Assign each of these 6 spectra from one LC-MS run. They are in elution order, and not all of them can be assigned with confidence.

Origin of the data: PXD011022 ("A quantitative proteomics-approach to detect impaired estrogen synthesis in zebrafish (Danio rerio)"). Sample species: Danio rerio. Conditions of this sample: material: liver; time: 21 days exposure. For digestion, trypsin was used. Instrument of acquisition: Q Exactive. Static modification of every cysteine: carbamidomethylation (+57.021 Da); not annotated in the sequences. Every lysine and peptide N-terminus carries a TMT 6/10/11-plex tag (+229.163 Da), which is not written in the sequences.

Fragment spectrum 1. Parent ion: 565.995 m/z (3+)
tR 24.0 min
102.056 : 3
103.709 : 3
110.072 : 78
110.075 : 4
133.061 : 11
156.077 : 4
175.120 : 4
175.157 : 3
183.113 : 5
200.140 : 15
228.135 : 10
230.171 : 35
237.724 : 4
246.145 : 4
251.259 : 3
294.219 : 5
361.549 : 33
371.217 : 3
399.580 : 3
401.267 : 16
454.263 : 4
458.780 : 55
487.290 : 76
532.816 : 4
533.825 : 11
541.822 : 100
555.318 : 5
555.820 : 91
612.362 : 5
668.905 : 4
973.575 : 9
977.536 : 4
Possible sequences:
1. KVDDGHIININ [0.99]
Molecular formula: C69[13C]8H128N18[15N]2O22
Calculated monoisotopic mass: 1694.9721 Da
Precursor neutral mass: 1694.963 Da
Explained peaks:
102.056 : 3 ?
103.709 : 3 ?
110.072 : 78 immonium H
110.075 : 4 ?
133.061 : 11 y1+
156.077 : 4 ?
175.120 : 4 ?
175.157 : 3 ?
183.113 : 5 ?
200.140 : 15 ?
228.135 : 10 y2-H2O+
230.171 : 35 intact tag
237.724 : 4 ?
246.145 : 4 y2+
251.259 : 3 ?
294.219 : 5 b1++
361.549 : 33 ?
371.217 : 3 ?
399.580 : 3 ?
401.267 : 16 b3++
454.263 : 4 ?
458.780 : 55 b4++
487.290 : 76 b5++
532.816 : 4 ?
533.825 : 11 ?
541.822 : 100 ?
555.318 : 5 ?
555.820 : 91 b6++
612.362 : 5 b7++
668.905 : 4 b8++
973.575 : 9 b5+
977.536 : 4 ?

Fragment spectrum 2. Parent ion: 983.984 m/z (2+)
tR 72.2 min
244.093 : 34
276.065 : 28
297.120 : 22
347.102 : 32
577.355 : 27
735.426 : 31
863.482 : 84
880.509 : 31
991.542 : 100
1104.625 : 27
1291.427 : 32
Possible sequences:
1. LSFTGQQINEAACDLA [0.90]
Molecular formula: C81[13C]4H136N21[15N]O29S
Calculated monoisotopic mass: 1965.9669 Da
Precursor neutral mass: 1965.953 Da
Explained peaks:
244.093 : 34 NE internal
276.065 : 28 CD internal
297.120 : 22 ?
347.102 : 32 ACD internal
577.355 : 27 b3+
735.426 : 31 b5+
863.482 : 84 b6+
880.509 : 31 ?
991.542 : 100 b7+
1104.625 : 27 b8+
1291.427 : 32 ?

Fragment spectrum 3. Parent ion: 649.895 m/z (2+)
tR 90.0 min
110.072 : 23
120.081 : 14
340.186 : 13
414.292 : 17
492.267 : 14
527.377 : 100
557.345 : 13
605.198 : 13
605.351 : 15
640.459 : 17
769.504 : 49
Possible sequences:
1. LAIIENANVL [0.80]
2. anything else [0.20]
Precursor neutral mass: 1297.775 Da
Explained peaks:
110.072 : 23 ?
120.081 : 14 ?
340.186 : 13 ?
414.292 : 17 b2+
492.267 : 14 ?
527.377 : 100 b3+
557.345 : 13 ?
605.198 : 13 ?
605.351 : 15 ?
640.459 : 17 b4+
769.504 : 49 b5+

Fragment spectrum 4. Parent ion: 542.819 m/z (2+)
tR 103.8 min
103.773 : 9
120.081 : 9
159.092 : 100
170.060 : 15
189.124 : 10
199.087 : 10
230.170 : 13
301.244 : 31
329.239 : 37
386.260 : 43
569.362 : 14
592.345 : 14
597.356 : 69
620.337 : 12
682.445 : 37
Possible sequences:
1. VGPNLWGL [0.98]
Molecular formula: C49[13C]4H82N11[15N]O12
Calculated monoisotopic mass: 1083.6280 Da
Precursor neutral mass: 1083.623 Da
Explained peaks:
103.773 : 9 ?
120.081 : 9 ?
159.092 : 100 immonium W
170.060 : 15 ?
189.124 : 10 y2+
199.087 : 10 ?
230.170 : 13 intact tag
301.244 : 31 a1+
329.239 : 37 b1+
386.260 : 43 b2+
569.362 : 14 a4+
592.345 : 14 ?
597.356 : 69 b4+
620.337 : 12 ?
682.445 : 37 ?

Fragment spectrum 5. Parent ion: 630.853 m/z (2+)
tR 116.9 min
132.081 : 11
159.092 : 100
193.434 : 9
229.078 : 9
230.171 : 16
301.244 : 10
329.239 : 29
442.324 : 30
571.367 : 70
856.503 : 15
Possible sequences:
1. VLEIGDSWL [0.98]
Molecular formula: C56[13C]4H94N11[15N]O17
Calculated monoisotopic mass: 1259.6964 Da
Precursor neutral mass: 1259.691 Da
Explained peaks:
132.081 : 11 ?
159.092 : 100 immonium W
193.434 : 9 ?
229.078 : 9 ?
230.171 : 16 intact tag
301.244 : 10 a1+
329.239 : 29 b1+
442.324 : 30 b2+
571.367 : 70 b3+
856.503 : 15 b6+

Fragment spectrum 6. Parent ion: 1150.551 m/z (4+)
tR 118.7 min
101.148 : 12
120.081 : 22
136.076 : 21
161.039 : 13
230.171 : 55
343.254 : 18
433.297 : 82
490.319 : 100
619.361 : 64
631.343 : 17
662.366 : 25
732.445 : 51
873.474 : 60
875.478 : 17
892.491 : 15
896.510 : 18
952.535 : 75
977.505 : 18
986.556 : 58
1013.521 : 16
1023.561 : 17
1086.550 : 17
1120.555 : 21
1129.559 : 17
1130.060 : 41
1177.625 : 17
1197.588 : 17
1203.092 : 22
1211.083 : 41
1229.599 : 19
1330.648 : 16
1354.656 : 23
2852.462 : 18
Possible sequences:
1. LQCLEIPILSDRDCNNSYPGMITDTMFCAGYLEGGK with an M+2 precursor [0.90]
Molecular formula: C192[13C]8H316N48[15N]2O63S5
Calculated monoisotopic mass: 4596.1873 Da
Precursor neutral mass: 4598.175 Da (M+2 peak)
Explained peaks:
101.148 : 12 ?
120.081 : 22 immonium F
136.076 : 21 immonium Y
161.039 : 13 ?
230.171 : 55 intact tag
343.254 : 18 b1+
433.297 : 82 y2+
490.319 : 100 y3+
619.361 : 64 y4+
631.343 : 17 b3+
662.366 : 25 ?
732.445 : 51 y5+
873.474 : 60 b5+
875.478 : 17 ?
892.491 : 15 ?
896.510 : 18 ?
952.535 : 75 y7+
977.505 : 18 ?
986.556 : 58 b6+
1013.521 : 16 ?
1023.561 : 17 y8+
1086.550 : 17 ?
1120.555 : 21 b17-H2O++
1129.559 : 17 b17++
1130.060 : 41 b17++ isotope
1177.625 : 17 ?
1197.588 : 17 ?
1203.092 : 22 ?
1211.083 : 41 b18++
1229.599 : 19 ?
1330.648 : 16 ?
1354.656 : 23 ?
2852.462 : 18 ?